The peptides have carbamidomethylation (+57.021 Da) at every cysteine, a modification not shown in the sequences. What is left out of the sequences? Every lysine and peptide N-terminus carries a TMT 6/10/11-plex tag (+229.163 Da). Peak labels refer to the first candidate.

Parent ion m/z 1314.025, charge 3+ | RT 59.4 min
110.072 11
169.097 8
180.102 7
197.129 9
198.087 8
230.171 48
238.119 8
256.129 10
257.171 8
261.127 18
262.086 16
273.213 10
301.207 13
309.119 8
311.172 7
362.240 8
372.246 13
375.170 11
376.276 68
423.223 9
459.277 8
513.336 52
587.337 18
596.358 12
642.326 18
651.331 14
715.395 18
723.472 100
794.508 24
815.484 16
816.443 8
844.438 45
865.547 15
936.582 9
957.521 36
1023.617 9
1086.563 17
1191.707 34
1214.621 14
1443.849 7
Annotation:
ion	m/z
y1+	376.276
y2+	513.336
y2++	257.171
y4+	723.472
y4++	362.240
y5+	794.508
y6+	865.547
y7+	936.582
y8+	1023.617
y10+	1191.707
y10++	596.358
b1+	301.207
b2+	372.246
b3+	459.277
b4+	587.337
b5+	715.395
b6+	844.438
b7+	957.521
b8+	1086.563
b9+	1214.621
a1+	273.213
a6+	816.443
internal PA	169.097
internal PAS-H2O	238.119
internal PAS	256.129
internal M[+15.9949]L	261.127
internal NM[+15.9949]	262.086
internal AAAP	311.172
internal LNM[+15.9949]	375.170
immonium H	110.072
intact tag	230.171
Rank 1: AASQQEIEQSIETLNM[+15.9949]LM[+15.9949]LDLEPASAAAPLHK (firm, 99%)
Chemical formula: C164[13C]8H285N41[15N]2O57S2; Theoretical neutral mass: 3939.0375 Da; Protein match: Tensin-1 (Tns1, E9Q0S6); Location: 865-896; Organism: Mus musculus; Order not fixed by the main ion series: S10-E22, P23-A24, P29-L30

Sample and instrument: Sample: Mus musculus. Conditions of this sample: strain: C57BL/6 background; material: tibialis anterior muscle; health: mixed: healthy and Duchenne muscular dystrophy models; multiplexed genotypes: wild type, mdx, mdx52 (3 mice each); fraction: IEF fraction 37. Digestion protease: trypsin. Instrument = Q Exactive; fragmentation = HCD.